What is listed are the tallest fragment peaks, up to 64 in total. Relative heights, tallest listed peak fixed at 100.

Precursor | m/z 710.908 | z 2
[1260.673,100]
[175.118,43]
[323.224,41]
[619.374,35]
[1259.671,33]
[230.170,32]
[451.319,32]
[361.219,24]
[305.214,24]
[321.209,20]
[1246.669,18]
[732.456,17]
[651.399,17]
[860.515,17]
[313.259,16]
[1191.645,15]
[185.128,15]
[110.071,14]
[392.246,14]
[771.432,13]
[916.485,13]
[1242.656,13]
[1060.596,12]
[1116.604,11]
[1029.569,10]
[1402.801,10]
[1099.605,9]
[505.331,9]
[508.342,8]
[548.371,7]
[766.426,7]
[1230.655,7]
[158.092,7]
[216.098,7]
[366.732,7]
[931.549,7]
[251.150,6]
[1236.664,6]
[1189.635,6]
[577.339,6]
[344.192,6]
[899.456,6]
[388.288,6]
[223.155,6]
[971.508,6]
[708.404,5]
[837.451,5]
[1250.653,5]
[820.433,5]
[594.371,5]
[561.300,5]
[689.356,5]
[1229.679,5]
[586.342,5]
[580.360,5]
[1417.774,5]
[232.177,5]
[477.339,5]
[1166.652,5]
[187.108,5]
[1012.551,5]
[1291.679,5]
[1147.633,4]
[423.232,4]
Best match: (+304.21)-SLNLQAESVR [99%]
PTMs: a TMTpro tag on the N-terminus; Elemental formula: C54[13C]7H106N16[15N]2O20; Bonds covered: 9 of 9; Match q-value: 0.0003; Source protein: Tyrosine-protein phosphatase non-receptor type 13 (Ptpn13, Q64512); Residues: 883-892; Protein's organism: Mus musculus; Precursor neutral mass: 1419.801 Da; Order not shown by the fragments: none
Interpreted peaks: y1-NH3 (158.092) | y1 (175.118) | tag ion (305.214) | y3-NH3 (344.192) | y3 (361.219) | b1 (392.246) | a2 (477.339) | b2 (505.331) | y5 (561.300) | b3 (619.374) | y6 (689.356) | b4 (732.456) | b5 (860.515) | y8-NH3 (899.456) | y8 (916.485) | b6 (931.549) | y9-NH3 (1012.551) | y9 (1029.569) | b7 (1060.596) | b8 (1147.633) | b9-NH3 (1229.679)

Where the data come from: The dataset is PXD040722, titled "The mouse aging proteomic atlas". Sample from Mus musculus. Digestion of the proteins employed trypsin. Instrument for these spectra: Orbitrap Fusion Lumos.